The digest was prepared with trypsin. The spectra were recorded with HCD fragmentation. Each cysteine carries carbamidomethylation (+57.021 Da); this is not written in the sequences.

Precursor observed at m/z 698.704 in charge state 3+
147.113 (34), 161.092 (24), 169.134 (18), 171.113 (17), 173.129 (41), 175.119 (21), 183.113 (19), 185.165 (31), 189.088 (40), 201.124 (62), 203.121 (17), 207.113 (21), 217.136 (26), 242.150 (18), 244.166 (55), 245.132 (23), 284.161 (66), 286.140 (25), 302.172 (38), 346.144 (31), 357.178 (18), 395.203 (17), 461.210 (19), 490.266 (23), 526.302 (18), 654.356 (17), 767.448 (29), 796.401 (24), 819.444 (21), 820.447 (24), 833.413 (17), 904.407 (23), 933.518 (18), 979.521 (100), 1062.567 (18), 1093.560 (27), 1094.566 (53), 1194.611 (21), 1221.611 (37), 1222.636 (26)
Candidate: TSILMVDLGANPDIQIEHK
Confidence: almost certain, 99%
Alternative assignments: -
Mods: none
Chemical formula: C91H152N24O30S
Calculated mass: 2093.0827 Da
Matched intensity: 67%
Stretches of unproven order: T1-S2, L4-L8, G9-A10, P12-D13, E17-H18
Explained peaks: [(147.11, "y1"), (161.09, "a2"), (171.11, "internal LG"), (173.13, "internal SI-CO"), (183.11, "internal SI-H2O"), (189.09, "b2"), (201.12, "internal SI"), (207.11, "y3^2+"), (217.14, "internal LM-CO"), (242.15, "internal IQ"), (245.13, "internal LM"), (284.16, "b3-H2O"), (286.14, "internal DLG"), (302.17, "b3"), (346.14, "internal MVD"), (357.18, "internal DIQ"), (395.20, "y3-H2O"), (490.27, "y8^2+"), (526.30, "y4"), (654.36, "y5"), (767.45, "y6"), (979.52, "y8"), (1093.56, "y9"), (1194.61, "b12-H2O"), (1221.61, "y11")]